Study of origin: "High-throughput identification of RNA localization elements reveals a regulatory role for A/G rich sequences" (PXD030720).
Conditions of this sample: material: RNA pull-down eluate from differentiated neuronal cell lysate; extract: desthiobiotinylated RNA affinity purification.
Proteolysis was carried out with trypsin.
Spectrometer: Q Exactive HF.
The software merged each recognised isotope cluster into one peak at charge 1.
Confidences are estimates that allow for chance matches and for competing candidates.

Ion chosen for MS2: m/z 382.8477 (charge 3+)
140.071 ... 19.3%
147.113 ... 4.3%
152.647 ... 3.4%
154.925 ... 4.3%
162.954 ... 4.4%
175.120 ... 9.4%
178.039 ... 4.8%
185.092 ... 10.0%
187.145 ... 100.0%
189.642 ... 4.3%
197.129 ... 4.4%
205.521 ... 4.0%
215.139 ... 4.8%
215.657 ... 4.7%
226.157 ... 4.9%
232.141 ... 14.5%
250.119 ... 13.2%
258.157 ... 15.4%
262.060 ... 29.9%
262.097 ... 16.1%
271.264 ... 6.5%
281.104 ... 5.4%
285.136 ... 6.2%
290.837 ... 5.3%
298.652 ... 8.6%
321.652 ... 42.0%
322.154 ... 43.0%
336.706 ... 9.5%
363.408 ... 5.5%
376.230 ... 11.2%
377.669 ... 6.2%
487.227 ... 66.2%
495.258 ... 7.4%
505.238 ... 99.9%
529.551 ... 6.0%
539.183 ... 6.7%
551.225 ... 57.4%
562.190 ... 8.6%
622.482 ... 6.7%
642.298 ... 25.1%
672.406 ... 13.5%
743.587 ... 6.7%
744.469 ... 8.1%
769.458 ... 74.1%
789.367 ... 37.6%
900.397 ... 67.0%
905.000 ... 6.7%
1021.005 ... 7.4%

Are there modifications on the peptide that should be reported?
No, none to report.

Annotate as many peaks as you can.
175.120: y1+, 232.141: y2+, 321.652: b5++, 487.227: b4-H2O+, 505.238: b4+, 642.298: b5+, 789.367: y7+, 900.397: y8-NH3+

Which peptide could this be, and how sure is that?
1) QTQFHGSEGR	0.99

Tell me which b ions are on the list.
b4 and b5.